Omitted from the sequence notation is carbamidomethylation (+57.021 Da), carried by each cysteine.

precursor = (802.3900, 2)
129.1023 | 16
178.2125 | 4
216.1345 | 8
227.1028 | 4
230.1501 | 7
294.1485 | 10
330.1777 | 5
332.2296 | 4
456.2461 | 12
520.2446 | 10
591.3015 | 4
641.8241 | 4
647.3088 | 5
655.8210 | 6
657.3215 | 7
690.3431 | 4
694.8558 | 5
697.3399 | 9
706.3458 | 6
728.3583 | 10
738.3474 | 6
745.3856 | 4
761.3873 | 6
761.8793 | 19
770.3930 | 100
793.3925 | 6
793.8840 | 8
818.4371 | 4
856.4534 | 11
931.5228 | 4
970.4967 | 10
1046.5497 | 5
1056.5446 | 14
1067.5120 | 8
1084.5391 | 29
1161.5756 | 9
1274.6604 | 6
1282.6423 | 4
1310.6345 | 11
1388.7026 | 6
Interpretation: RIEEEAKNNPEM(ox)K (almost certain)
Monoisotopic mass: 1602.7672 Da; Error: -1.1 ppm; Intensity explained: 70%; Bond coverage: 7 of 12; Neutral mass: 1602.765 Da
Fragment matches:
129.1023: y1-H2O
230.1501: y2-CH4SO
294.1485: y2
456.2461: y4-CH4SO
520.2446: y4
591.3015: b10++
647.3088: b11-NH3++
655.8210: b11++
657.3215: b5
728.3583: b6
770.3930: precursor-CH4SO++
793.3925: precursor-H2O++
793.8840: precursor-NH3++
856.4534: b7
970.4967: b8
1056.5446: a9
1067.5120: b9-NH3
1084.5391: b9
1282.6423: a11
1310.6345: b11

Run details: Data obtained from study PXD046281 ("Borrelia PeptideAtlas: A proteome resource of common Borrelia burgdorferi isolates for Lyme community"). Biological source: Borreliella burgdorferi. The sample: run type: fraction series; strain: B31-5A4; extract: total proteome, high pH reversed-phase fractionation; fraction: fraction 6.